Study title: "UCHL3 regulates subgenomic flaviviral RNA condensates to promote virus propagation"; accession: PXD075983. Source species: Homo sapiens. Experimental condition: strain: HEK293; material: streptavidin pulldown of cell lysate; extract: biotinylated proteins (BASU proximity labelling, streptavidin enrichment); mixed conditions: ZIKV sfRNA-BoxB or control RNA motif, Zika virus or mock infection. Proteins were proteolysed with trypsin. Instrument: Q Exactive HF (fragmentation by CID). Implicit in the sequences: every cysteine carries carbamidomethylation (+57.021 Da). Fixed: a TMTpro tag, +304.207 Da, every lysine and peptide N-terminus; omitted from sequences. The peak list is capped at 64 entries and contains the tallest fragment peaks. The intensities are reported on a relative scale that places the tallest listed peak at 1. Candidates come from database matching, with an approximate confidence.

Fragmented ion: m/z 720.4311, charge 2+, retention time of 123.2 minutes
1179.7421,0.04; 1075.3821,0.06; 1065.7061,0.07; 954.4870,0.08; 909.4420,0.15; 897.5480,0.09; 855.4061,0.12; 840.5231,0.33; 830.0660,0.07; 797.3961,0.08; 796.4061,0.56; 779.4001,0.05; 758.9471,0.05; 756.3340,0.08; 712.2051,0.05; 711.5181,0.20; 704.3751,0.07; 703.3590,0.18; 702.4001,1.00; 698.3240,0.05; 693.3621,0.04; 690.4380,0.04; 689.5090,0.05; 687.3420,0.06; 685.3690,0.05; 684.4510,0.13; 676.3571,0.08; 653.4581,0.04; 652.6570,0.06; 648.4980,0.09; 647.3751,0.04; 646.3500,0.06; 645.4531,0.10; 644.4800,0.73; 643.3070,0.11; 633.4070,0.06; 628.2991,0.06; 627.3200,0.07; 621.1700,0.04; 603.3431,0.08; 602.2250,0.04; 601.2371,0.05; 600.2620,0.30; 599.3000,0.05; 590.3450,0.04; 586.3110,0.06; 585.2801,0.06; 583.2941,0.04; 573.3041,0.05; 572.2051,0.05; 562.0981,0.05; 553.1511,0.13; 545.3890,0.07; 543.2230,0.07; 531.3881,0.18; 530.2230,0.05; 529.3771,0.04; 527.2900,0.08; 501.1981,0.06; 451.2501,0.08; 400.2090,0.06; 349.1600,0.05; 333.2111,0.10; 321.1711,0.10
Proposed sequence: LILPVGPAGGNQ
Reliability: 0.75
Alternatives: other [0.25]
Neutral mass: 1438.848 Da
What each peak is: b3 644.4800, y9 796.4061, y7 600.2620, b2 531.3881, y9 13C 797.3961, b8 1065.7061, y9-NH3 779.4001, b10 1179.7421